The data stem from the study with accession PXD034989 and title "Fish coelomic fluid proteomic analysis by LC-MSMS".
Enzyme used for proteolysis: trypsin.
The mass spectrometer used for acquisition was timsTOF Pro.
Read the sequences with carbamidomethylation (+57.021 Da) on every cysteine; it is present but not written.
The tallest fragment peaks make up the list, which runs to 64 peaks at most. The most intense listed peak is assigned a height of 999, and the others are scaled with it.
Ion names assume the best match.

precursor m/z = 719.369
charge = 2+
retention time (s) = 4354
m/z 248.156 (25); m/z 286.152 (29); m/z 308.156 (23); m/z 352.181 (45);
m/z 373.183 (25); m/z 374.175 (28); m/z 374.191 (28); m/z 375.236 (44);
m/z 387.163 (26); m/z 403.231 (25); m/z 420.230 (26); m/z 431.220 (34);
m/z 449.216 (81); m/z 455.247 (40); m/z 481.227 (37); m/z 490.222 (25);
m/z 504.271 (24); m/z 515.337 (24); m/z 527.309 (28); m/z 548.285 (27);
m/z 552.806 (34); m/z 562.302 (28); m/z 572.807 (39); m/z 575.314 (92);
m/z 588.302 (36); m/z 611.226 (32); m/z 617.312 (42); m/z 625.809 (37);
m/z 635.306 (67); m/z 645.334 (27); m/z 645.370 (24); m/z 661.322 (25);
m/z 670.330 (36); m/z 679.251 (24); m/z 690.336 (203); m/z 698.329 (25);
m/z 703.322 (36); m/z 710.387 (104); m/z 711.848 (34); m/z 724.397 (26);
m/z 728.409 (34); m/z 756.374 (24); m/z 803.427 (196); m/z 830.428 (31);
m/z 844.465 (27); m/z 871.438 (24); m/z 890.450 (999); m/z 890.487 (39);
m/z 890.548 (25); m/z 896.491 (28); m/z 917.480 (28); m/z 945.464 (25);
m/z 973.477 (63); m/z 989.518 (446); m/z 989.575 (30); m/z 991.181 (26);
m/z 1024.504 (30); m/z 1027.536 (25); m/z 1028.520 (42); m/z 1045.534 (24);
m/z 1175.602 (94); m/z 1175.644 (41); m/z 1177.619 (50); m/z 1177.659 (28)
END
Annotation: 375.24 y3 +SIR, 504.27 y4 +E, 575.31 y5 +A, 690.34 y6 +D, 803.43 y7 +L, 890.45 y8 +S, 989.52 y9 +V, 1175.60 y10 +W, 588.30 y10(2+), 449.22 b3 +VYW, 548.29 b4 +V, 661.32 y11-NH3(2+), 617.31 b5-H2O, 286.15 internal WV, 373.18 internal WVS
Interpretation: VYWVSLDAESIR [0.99]
Intensity explained: 59%
Backbone bonds with an ion: 8 of 11
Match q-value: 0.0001
Protein: Very low-density lipoprotein receptor-like (lrp13, A0A8C9ZWA4)
Location: 580-591
Measured neutral mass: 1436.723 Da
Residues the ladder does not order: V1-Y2, S10-R12